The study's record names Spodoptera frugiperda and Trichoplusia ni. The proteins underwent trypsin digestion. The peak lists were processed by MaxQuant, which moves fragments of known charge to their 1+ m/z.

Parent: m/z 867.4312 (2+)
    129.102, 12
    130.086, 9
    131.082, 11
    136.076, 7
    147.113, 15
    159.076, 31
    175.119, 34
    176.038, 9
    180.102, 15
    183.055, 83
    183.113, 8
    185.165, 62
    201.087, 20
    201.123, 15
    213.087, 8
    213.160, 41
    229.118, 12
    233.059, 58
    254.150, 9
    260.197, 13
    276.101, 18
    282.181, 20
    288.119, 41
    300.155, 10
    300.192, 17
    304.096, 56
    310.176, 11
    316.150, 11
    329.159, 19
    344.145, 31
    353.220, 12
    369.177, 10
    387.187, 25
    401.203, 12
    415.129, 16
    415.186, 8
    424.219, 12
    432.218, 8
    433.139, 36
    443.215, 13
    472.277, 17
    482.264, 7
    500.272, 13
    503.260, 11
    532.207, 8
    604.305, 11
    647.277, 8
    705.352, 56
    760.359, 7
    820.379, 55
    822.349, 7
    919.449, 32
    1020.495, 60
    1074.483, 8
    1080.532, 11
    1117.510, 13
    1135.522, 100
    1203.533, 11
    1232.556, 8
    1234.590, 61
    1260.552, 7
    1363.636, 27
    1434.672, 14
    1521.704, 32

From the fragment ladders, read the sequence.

The precursor at m/z 867.4312 with charge 2+ has a neutral mass of 1732.848 Da.

From a start of water plus a proton (19.018), the y ions read from the C-terminal end:
y1 175.119: +156.101 = R
y3 432.218: +257.099 = a gap that could be A + W, or C(+57.02) + P, or E + Q
y4 503.260: +71.042 = A
y5 604.305: +101.045 = T
y6 705.352: +101.047 = T
y7 820.379: +115.027 = D
y8 919.449: +99.070 = V
y9 1020.495: +101.046 = T
y10 1135.522: +115.027 = D
y11 1234.590: +99.068 = V
y12 1363.636: +129.046 = E
y13 1434.672: +71.036 = A
y14 1521.704: +87.032 = S
From the final y ion to the whole peptide (MH+): 212.15 = a gap that could be L/I + V

b fragments, read from the N-terminus, starting with one proton (1.007):
b2 213.160: +212.153 = a gap that could be L/I + V
b3 300.192: +87.032 = S
b5 500.272: +200.080 = a gap that could be A + E

Combined: [gap 212.153]SAEVDTVDTTA[gap 257.099]R. These steps give only the mass of each gap.

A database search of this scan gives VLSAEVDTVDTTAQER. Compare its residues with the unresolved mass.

VL weighs 212.152, for the gap of 212.153.
QE weighs 257.101, for the gap of 257.099.
Calculated mass 1732.848 Da; observed 1732.848 Da.

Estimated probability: 99%
Fragment matches: 175.119 = y1, 432.218 = y3, 503.260 = y4, 604.305 = y5, 705.352 = y6, 820.379 = y7, 919.449 = y8, 1020.495 = y9, 1135.522 = y10, 1234.590 = y11, 1363.636 = y12, 1434.672 = y13, 1521.704 = y14, 213.160 = b2, 300.192 = b3, 500.272 = b5, 1117.510 = y10-H2O, 282.181 = b3-H2O, 353.220 = b4-H2O, 482.264 = b5-H2O, 185.165 = a2, 472.277 = a5, 131.082 = int SA-CO, 159.076 = int SA, 183.113 = int LS-H2O, 201.087 = int AE, 201.123 = int LS, 229.118 = int EV, 288.119 = int SAE, 300.155 = int AEV, 316.150 = int VDT, 344.145 = int EVD, 387.187 = int SAEV, 401.203 = int LSAE